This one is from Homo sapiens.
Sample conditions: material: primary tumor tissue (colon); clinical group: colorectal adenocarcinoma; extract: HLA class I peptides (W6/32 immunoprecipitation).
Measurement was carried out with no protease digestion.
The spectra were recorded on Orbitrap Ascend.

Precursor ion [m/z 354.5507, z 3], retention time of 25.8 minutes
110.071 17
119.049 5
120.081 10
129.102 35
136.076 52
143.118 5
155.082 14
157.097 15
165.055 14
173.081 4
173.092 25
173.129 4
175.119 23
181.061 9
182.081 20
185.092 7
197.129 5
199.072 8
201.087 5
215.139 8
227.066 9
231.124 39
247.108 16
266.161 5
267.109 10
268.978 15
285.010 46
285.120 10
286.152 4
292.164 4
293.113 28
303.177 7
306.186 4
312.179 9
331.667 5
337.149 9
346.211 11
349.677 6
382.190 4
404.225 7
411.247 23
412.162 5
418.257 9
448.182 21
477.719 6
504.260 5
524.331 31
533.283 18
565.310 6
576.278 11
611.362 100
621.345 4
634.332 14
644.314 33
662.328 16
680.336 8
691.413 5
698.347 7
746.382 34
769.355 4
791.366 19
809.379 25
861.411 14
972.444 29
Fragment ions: immonium Y 136.08, y1 182.08, y6(2+) 346.21, y6 691.41, y2-18 292.16
Proposed peptide: KELPGVKKY, probability 85%
Mods: none | Formula: C50H84N12O13 | Intensity explained: 9% | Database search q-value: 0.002 | Species: Homo sapiens | Neutral mass: 1060.630 Da | Residues the ladder does not order: K1-L3, P4-K8